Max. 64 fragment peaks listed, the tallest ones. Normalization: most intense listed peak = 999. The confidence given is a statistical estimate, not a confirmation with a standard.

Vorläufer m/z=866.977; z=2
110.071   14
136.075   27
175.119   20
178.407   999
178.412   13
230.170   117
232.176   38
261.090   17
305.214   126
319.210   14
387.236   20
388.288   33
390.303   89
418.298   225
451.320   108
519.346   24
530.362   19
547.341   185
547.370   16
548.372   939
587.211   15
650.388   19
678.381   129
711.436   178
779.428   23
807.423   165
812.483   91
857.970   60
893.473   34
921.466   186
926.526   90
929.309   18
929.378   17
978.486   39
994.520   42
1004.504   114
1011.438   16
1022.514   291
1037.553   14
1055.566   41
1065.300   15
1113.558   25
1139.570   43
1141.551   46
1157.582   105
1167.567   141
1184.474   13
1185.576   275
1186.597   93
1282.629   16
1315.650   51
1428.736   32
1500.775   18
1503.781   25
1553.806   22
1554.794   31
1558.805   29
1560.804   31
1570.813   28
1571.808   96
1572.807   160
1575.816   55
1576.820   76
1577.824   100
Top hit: (+304.21)-LEMENTYPK(+304.21)
Conf.: almost certain, 99%
Runners-up: none close
PTMs: a TMTpro tag on the N-terminus and a TMTpro tag on K9 | Calculated mass: 1731.9363 Da | Protein: Very large A-kinase anchor protein (CRYBG3, Q68DQ2) | Position in protein: 1736-1744 | Species: Homo sapiens | Measured neutral mass: 1731.939 Da | Order not fixed by the main ion series: none
Identified fragments: 136.075 [imm(Y)], 261.090 [internal EM], 305.214 [cleaved tag], 390.303 [a1+], 418.298 [b1+], 451.320 [y1+], 519.346 [a2+], 530.362 [y2-H2O+], 547.341 [b2+], 548.372 [y2+], 650.388 [a3+], 678.381 [b3+], 711.436 [y3+], 779.428 [a4+], 807.423 [b4+], 812.483 [y4+], 857.970 [p-H2O++], 893.473 [a5+], 921.466 [b5+], 926.526 [y5+], 994.520 [a6+], 1004.504 [b6-H2O+], 1022.514 [b6+], 1037.553 [y6-H2O+], 1055.566 [y6+], 1157.582 [a7+], 1167.567 [b7-H2O+], 1185.576 [b7+], 1282.629 [b8+], 1315.650 [y8+]

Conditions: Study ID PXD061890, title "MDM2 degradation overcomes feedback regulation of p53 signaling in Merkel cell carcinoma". The sample originates from Homo sapiens. The digest was prepared with trypsin. Recorded with HCD fragmentation (instrument: Orbitrap Fusion Lumos).